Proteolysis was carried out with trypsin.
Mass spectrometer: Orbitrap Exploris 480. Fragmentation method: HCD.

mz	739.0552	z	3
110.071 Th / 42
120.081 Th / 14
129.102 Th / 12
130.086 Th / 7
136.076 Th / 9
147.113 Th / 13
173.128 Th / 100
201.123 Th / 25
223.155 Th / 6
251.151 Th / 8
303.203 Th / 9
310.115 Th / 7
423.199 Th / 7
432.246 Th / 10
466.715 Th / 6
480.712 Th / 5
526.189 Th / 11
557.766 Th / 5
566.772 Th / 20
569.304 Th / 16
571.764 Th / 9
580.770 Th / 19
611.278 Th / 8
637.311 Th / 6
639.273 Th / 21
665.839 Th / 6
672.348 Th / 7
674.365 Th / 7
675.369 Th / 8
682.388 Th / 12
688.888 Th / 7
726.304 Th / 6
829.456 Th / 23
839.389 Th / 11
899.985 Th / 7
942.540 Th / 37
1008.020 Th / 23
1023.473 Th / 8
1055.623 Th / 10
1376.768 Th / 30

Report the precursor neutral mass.
It is 2214.144 Da, since (m/z − 1.00728) × 3 gives that value.

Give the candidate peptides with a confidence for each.
SLSEGDHLPSHILFLHEGVK, secure

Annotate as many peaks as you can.
147.113 = y1; 303.203 = y3; 432.246 = y4; 569.304 = y5; 682.388 = y6; 829.456 = y7; 942.540 = y8; 1055.623 = y9; 1376.768 = y12; 688.888 = y12 2+; 899.985 = y16 2+; 1008.020 = y18 2+; 672.348 = y18 3+; 201.123 = b2; 726.304 = b7; 839.389 = b8; 1023.473 = b10; 580.770 = b11 2+; 637.311 = b12 2+; 129.102 = y1-H2O; 130.086 = y1-NH3; 571.764 = b11-H2O 2+; 173.128 = a2; 223.155 = int. HL-CO; 251.151 = int. HL; 310.115 = int. GDH; 423.199 = int. GDHL; 110.071 = immonium H; 120.081 = immonium F